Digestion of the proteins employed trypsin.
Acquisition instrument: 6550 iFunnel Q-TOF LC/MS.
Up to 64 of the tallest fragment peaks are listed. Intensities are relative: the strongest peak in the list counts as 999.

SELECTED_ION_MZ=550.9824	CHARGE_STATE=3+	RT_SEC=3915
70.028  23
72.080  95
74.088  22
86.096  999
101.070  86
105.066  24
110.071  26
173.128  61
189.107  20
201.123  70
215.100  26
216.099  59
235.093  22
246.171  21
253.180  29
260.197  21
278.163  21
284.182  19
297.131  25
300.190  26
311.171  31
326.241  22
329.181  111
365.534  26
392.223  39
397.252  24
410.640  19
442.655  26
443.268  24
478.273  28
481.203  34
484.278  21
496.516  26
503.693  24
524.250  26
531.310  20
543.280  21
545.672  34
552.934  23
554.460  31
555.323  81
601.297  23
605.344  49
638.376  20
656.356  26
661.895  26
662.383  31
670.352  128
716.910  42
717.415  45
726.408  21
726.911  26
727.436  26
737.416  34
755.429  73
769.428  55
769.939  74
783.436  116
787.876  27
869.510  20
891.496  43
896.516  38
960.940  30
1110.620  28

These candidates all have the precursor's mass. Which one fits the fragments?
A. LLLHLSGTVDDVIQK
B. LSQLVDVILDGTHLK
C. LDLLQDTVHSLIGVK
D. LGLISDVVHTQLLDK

Answer: B (LSQLVDVILDGTHLK). A count of matched b and y ions gives 2 for A, 16 for B, 1 for C and 2 for D.

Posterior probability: 99%
Peak labels: imm. V (72.080), imm. L/I (86.096), imm. Q (101.070), imm. H (110.071), a2 (173.128), b2 (201.123), internal-VD (215.100), internal-SQ (216.099), y2 (260.197), y5(2+) (278.163), b3-H2O (311.171), internal-VIL (326.241), b3 (329.181), y7(2+) (392.223), y3 (397.252), y13(3+) (484.278), y5 (555.323), y11(2+) (605.344), b6 (656.356), y12(2+) (661.895), y6 (670.352), y13-H2O(2+) (716.910), y13-H2O(2+)+i (717.415), a7 (727.436), b7-H2O (737.416), b7 (755.429), y14(2+) (769.428), y7 (783.436), y8 (896.516), y10 (1110.620)